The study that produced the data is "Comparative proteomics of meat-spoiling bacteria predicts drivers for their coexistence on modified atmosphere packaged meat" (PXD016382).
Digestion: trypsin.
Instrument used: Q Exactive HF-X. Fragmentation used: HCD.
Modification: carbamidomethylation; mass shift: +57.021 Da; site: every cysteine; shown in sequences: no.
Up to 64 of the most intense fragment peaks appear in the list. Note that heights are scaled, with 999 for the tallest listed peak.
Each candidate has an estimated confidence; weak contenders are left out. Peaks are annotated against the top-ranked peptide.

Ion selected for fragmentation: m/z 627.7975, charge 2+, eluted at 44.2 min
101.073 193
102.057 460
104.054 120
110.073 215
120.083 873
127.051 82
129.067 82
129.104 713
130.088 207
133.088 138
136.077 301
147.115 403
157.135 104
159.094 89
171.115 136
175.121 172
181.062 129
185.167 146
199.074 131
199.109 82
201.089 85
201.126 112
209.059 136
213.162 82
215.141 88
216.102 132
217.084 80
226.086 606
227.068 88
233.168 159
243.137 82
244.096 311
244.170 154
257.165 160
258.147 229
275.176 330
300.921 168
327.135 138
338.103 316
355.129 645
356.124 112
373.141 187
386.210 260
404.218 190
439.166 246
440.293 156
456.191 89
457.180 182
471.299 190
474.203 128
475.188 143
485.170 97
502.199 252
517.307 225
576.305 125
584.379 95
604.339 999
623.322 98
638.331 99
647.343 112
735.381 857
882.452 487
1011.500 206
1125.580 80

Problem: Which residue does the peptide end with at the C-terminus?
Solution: K = lysine.

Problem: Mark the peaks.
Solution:
- 147.115: y1 +K
- 275.176: y2 +Q
- 404.218: y3 +E
- 517.307: y4 +L
- 604.339: y5 +S
- 735.381: y6 +M
- 882.452: y7 +F
- 1011.500: y8 +E
- 244.096: b2 +EN
- 373.141: b3 +E
- 129.104: y1-H2O
- 130.088: y1-NH3
- 257.165: y2-H2O
- 258.147: y2-NH3
- 386.210: y3-H2O
- 226.086: b2-H2O
- 227.068: b2-NH3
- 355.129: b3-H2O
- 502.199: b4-H2O
- 102.057: a1
- 216.102: a2
- 201.126: int. SL
- 215.141: int. LE-CO
- 243.137: int. LE
- 101.073: imm(Q)
- 104.054: imm(M)
- 120.083: imm(F)

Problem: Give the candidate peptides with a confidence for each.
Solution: ENEFMSLEQK
Confidence: 99%
Other contenders: none in contention

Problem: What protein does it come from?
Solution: DUF853 domain-containing protein (CNY62_00580, A0A291BUX7, Brochothrix thermosphacta), residues 633 to 642; the same sequence is also encoded elsewhere (other genes: 1).

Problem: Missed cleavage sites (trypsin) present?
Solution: Zero missed sites.

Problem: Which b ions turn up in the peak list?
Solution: b2 and b3.